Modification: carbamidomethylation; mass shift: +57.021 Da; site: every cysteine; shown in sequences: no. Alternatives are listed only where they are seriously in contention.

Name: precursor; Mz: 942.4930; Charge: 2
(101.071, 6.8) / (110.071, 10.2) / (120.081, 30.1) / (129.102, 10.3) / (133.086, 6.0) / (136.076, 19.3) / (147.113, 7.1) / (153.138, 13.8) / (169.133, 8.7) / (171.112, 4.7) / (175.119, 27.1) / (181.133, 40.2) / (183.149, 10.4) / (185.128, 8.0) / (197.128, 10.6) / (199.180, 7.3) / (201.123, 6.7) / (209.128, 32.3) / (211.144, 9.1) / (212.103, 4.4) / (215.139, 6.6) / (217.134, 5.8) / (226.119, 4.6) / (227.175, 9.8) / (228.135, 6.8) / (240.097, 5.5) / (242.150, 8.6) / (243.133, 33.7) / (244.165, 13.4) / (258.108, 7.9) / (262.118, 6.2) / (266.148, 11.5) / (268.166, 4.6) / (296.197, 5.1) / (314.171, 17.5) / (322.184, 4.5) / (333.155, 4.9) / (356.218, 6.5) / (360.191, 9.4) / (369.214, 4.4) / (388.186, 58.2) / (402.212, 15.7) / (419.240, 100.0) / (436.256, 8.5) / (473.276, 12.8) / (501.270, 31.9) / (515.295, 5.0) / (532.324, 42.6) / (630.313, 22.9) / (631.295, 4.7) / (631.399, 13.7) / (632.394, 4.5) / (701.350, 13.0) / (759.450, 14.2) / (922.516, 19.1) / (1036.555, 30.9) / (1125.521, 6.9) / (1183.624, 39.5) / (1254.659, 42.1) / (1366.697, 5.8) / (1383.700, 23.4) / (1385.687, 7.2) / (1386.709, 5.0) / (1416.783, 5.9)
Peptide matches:
* [-17.0265]-QYLLEAFNYQVLPFR (99%)
Molecular formula: C92H130N20O23; Precursor error: +5.1 ppm; Share of listed intensity explained: 71%; Cleavages seen: 11 of 14; Organism: Homo sapiens; Precursor neutral mass: 1882.971 Da; Residues the ladder does not order: Q1-L3, Q10-V11
Fragment matches: {"y1": 175.119, "y2": 322.184, "y3": 419.240, "y4": 532.324, "y6": 759.450, "y7": 922.516, "y8": 1036.555, "y9": 1183.624, "y10": 1254.659, "y11": 1383.700, "b3": 388.186, "b4": 501.270, "b5": 630.313, "b6": 701.350, "b9": 1125.521, "y3-NH3": 402.212, "y4-NH3": 515.295, "a3": 360.191, "a4": 473.276, "int LP-CO": 183.149, "int LL-CO": 199.180, "int LP": 211.144, "int LE-CO": 215.139, "int LL": 227.175, "int QV": 228.135, "int LE": 243.133, "int FN": 262.118, "int LEA": 314.171, "int AFN": 333.155, "int LLE": 356.218, "Imm-Q": 101.071, "Imm-F": 120.081, "Imm-Y": 136.076}

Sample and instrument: Biological source: Homo sapiens. Recorded for this sample: material: breast tumour tissue (FFPE) spiked with super-SILAC mix. Proteins were digested with trypsin. For these spectra the fragmentation method was HCD.